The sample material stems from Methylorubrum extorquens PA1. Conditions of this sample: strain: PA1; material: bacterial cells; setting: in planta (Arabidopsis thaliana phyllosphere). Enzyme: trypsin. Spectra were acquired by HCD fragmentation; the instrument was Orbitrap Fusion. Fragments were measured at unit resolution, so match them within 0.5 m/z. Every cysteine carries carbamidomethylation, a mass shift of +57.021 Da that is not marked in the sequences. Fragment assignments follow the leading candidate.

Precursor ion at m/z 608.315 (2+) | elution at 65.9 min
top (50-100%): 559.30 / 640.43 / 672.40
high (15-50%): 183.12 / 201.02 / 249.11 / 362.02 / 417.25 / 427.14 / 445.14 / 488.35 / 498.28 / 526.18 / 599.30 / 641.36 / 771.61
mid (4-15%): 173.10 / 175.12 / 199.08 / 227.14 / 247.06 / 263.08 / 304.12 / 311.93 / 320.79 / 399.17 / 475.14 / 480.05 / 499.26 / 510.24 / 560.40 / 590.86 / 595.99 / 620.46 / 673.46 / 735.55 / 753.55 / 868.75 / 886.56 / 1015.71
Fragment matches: 175.12 [y1+], 304.12 [y2+], 417.25 [y3+], 488.35 [y4+], 559.30 [y5+], 672.40 [y6+], 771.61 [y7+], 886.56 [y8+], 201.02 [b2+], 445.14 [b4+], 399.17 [y3-H2O+], 183.12 [b2-H2O+], 311.93 [b3-H2O+], 427.14 [b4-H2O+], 526.18 [b5-H2O+], 173.10 [a2+], 599.30 [precursor-H2O++], 560.40 [y5+ isotope], 673.46 [y6+ isotope]
Leading candidate: EAEDVIAALER
P(correct): 0.99
Runners-up: none
Modified residues: none | Molecular formula: C51H86N14O20 | Calculated monoisotopic mass: 1214.6143 Da | Share of listed intensity explained: 58% | Backbone bonds with an ion: 9 of 10 | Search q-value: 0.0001